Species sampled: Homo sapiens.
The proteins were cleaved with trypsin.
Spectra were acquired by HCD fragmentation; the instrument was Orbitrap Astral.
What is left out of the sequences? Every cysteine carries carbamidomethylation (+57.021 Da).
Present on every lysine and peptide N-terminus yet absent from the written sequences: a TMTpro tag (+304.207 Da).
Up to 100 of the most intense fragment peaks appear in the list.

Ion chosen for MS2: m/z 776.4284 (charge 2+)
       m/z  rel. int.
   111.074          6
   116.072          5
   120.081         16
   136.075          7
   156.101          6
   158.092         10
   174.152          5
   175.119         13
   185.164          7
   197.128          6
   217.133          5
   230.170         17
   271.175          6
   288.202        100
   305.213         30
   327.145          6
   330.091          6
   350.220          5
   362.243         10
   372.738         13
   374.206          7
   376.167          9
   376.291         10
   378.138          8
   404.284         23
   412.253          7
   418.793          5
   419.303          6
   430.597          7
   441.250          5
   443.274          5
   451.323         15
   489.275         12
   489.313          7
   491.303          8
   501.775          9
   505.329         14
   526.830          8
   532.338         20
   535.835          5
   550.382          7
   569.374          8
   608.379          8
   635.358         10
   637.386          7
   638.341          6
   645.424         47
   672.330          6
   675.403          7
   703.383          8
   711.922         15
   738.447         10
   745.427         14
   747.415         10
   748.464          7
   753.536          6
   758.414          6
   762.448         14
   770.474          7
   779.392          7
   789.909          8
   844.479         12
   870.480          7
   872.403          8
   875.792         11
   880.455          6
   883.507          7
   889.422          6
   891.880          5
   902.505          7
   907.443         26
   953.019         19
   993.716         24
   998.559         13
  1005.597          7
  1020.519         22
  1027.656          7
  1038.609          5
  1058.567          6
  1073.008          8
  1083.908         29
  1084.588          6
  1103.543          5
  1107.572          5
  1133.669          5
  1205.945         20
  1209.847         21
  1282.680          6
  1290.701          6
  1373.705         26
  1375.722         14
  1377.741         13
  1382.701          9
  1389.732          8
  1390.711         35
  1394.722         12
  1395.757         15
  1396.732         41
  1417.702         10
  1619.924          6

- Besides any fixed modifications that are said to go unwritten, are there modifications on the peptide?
  Modifications to report: none.

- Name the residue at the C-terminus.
  Arginine, symbol R.

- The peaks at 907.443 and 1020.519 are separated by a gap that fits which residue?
  A difference of 113.076 is observed; it matches leucine or isoleucine (L/I), residue mass 113.084.

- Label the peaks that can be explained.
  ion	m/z
immonium F	120.081
y1-NH3	158.092
y1	175.119
y2-NH3	271.175
y2	288.202
cleaved tag	305.213
internal PFM	376.167
a1	376.291
b1	404.284
b2	532.338
b3	645.424
y7-H2O	889.422
y7	907.443
y8	1020.519
b9	1377.741

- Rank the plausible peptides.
  VQLPFMEDLR
Assignment confidence: 98%